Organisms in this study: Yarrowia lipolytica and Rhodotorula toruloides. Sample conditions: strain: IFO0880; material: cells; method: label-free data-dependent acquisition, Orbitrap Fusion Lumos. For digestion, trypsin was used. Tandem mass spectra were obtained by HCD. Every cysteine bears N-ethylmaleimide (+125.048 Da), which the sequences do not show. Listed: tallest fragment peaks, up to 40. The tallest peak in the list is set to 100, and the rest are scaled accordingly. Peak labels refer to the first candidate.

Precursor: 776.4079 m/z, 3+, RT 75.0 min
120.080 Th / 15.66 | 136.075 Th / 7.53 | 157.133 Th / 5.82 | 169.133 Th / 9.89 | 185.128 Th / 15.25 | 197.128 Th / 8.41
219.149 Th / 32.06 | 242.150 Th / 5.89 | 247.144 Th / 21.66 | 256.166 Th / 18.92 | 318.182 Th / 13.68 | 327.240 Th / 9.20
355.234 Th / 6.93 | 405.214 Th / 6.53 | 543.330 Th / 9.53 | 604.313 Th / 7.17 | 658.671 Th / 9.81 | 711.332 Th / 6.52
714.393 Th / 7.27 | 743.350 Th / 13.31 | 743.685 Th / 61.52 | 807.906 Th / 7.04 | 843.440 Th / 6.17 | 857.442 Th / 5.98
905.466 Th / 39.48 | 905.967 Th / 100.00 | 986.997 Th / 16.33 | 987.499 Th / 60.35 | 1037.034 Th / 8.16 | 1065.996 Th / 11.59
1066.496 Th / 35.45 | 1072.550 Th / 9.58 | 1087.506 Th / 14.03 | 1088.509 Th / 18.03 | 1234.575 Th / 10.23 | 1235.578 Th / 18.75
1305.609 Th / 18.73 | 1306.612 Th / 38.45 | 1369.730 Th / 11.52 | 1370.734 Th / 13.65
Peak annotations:
1369.730 y12
905.466 y16^2
986.997 y17^2
185.128 b2
256.166 b3
355.234 b4
157.133 a2
327.240 a4
136.075 imm(Y)
1370.734 y12 M+1
Peptide matches:
* IAAVYPVDEPDLLEEEAGLRK (0.90)
Molecular formula: C104H167N25O35
Calculated monoisotopic mass: 2326.2056 Da
Bonds covered: 5 of 20
Observed mass: 2326.202 Da
Residues the ladder does not order: I1-A2, P6-E9, P10-K21
Further peaks fit a co-eluting peptide: FVAFDEEGNPLWK, charge 2, m/z 776.38; its peaks: b2 247.144, b3 318.182, y4 543.330, y6 714.393, y7 843.440, y9 1087.506, y10 1234.575, y11 1305.609